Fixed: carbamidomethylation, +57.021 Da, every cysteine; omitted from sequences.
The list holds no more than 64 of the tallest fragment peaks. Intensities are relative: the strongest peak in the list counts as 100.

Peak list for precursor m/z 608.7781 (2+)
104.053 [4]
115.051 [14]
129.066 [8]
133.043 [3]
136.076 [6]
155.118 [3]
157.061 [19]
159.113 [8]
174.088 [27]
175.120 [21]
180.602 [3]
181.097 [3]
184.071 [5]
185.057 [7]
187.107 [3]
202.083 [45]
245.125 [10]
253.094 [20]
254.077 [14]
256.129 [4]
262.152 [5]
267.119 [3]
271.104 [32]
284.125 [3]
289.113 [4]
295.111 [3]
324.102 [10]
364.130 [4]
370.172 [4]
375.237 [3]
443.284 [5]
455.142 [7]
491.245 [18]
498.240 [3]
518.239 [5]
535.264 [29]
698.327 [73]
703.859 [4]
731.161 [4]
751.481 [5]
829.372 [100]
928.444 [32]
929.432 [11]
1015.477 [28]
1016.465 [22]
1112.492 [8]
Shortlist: {"NSSVMYCISR": 0.99}
Molecular formula: C49H81N15O17S2 | Share of listed intensity explained: 73% | Bonds covered: 8 of 9 | Source protein: Lipoprotein (HMPREF9195_00111, A0AA87NTA4) | Measured neutral mass: 1215.542 Da | Residues the ladder does not order: N1-S2
Peaks accounted for: imm. M at 104.053; imm. C(cam) at 133.043; imm. Y at 136.076; internal SV-CO at 159.113; a2 at 174.088; y1 at 175.120; b2-H2O at 184.071; b2-NH3 at 185.057; internal SV at 187.107; b2 at 202.083; y2-NH3 at 245.125; y2 at 262.152; internal MY-CO at 267.119; b3-H2O at 271.104; b3 at 289.113; internal MY at 295.111; internal YC at 324.102; b4-H2O at 370.172; y3 at 375.237; internal MYC at 455.142; y4-NH3 at 518.239; y4 at 535.264; y5 at 698.327; y6 at 829.372; y7 at 928.444; y8 at 1015.477

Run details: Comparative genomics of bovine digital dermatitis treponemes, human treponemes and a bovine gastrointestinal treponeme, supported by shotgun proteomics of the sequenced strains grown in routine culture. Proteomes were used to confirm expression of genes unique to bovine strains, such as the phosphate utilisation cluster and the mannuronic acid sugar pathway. Experimental condition: material: cell pellet. Digested with trypsin. Instrument: Q Exactive.